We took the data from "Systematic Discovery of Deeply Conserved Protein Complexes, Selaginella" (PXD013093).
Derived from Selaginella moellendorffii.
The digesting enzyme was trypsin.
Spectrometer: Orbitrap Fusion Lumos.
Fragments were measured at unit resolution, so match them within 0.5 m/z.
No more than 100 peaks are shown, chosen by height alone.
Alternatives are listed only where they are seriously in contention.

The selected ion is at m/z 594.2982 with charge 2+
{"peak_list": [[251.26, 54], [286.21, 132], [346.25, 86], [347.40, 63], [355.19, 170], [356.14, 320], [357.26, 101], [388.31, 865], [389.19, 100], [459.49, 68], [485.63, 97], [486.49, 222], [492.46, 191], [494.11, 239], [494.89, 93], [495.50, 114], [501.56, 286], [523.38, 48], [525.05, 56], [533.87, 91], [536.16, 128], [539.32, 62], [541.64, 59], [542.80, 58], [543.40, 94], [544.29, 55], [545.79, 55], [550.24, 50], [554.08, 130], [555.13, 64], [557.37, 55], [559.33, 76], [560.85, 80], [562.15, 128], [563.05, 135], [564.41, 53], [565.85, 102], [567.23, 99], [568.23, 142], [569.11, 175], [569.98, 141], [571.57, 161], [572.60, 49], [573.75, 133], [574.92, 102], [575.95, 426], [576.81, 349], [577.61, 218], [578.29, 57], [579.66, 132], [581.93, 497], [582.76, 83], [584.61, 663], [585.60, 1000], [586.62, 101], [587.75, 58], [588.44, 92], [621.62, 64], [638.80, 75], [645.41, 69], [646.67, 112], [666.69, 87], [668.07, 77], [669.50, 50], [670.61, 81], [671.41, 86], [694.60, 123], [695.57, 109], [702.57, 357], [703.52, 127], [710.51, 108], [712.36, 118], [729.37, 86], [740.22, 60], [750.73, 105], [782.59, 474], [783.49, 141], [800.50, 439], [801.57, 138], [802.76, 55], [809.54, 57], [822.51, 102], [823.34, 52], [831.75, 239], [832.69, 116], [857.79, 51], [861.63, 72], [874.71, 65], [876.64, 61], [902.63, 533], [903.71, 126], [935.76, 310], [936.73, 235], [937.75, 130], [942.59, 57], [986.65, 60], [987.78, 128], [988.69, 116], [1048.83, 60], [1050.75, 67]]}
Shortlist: {"DAVAEGGSIPGSK": "near certain"}
Mods: none; Elemental formula: C49H82N14O20; Calculated mass: 1186.5830 Da; Precursor error: -1.0 ppm; Bonds covered: 7 of 12; Stretches of unproven order: D1-V3, P10-K13
Annotation: y4 = 388.31; y5 = 501.56; y6 = 588.44; y7 = 645.41; y8 = 702.57; y9 = 831.75; y10 = 902.63; b3 = 286.21; b5 = 486.49; b6 = 543.40; b9 = 800.50; b8-H2O = 669.50; b9-H2O = 782.59; parent-H2O++ = 585.60; y4 M+1 = 389.19; y8 M+1 = 703.52; b9-H2O M+1 = 783.49; b9 M+1 = 801.57; y9 M+1 = 832.69; y10 M+1 = 903.71